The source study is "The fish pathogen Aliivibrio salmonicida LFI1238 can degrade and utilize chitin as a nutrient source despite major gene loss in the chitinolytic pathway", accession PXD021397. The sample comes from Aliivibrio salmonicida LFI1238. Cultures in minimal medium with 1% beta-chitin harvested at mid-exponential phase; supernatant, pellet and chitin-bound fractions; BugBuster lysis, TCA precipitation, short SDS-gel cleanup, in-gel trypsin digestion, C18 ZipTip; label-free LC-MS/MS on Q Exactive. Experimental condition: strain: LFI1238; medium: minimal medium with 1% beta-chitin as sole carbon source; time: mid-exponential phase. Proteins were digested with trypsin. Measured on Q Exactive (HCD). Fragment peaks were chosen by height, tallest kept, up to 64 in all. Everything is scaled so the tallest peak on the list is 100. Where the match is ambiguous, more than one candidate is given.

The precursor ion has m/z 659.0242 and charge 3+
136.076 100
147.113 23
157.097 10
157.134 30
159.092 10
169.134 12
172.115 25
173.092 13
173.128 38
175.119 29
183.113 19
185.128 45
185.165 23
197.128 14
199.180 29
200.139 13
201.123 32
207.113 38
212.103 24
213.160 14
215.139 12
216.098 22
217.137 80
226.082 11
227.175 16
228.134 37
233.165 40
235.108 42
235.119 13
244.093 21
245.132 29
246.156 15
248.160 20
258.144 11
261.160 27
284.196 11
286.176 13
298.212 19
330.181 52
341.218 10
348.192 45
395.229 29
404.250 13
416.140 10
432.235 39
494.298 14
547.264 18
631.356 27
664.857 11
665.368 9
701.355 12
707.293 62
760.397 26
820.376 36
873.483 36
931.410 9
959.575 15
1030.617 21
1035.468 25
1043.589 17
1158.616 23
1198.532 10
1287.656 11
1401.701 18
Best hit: ISFLINEDGIIEHVFTK
Conf.: 99%
PTMs: none
Matched intensity: 30%
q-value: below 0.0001
From protein: thioredoxin-dependent peroxiredoxin (bcp, B6EJT4)
Residues: 123-139
Species: Aliivibrio salmonicida
Residues the ladder does not order: I1-S2, G9-I10
Interpreted peaks: 147.113 y1 | 248.160 y2 | 395.229 y3 | 494.298 y4 | 631.356 y5 | 760.397 y6 | 873.483 y7 | 1043.589 y9 | 1158.616 y10 | 1287.656 y11 | 1401.701 y12 | 701.355 y12^2 | 201.123 b2 | 348.192 b3 | 183.113 b2-18 | 330.181 b3-18 | 173.128 a2 | 284.196 internal GII | 341.218 internal LIN | 416.140 internal NEDG